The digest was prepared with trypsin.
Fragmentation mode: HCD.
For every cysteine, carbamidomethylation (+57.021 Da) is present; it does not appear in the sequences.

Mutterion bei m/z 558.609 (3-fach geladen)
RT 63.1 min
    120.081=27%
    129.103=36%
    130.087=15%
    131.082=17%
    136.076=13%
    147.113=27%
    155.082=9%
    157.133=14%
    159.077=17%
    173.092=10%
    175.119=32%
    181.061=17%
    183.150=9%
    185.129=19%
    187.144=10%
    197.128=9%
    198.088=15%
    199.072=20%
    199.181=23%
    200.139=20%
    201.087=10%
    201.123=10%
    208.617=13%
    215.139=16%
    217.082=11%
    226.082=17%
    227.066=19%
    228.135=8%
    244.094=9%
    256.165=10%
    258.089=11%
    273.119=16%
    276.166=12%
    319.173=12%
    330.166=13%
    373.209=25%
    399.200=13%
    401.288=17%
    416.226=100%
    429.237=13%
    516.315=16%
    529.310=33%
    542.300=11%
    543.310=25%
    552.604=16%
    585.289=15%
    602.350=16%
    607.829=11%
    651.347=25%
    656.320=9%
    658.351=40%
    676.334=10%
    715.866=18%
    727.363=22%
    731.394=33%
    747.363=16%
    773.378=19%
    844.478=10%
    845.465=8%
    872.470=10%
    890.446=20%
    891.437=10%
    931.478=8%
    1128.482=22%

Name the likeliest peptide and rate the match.
QDESEGRTIELPSGR (0.99)

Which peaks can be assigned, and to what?
* 416.226 = y4+
* 658.351 = y6+
* 529.310 = y5+
* 175.119 = y1+
* 543.310 = y10++
* 651.347 = y12++
* 1128.482 = b10-NH3+
* 773.378 = y14++
* 227.066 = b2-NH3+
* 715.866 = y13++
* 226.082 = b2-H2O+
* 552.604 = precursor-H2O+++
* 208.617 = y4++
* 399.200 = y4-NH3+
* 319.173 = y3+
* 607.829 = y11++
* 244.094 = b2+

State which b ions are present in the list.
b2.

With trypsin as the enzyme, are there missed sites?
1 missed, following R7.

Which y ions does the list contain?
y1, y3, y4, y5, y6, y10, y11, y12, y13 and y14.

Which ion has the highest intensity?
The ion y4+ gives the peak at m/z 416.226; it corresponds to the last 4 residues (PSGR), charge 1+.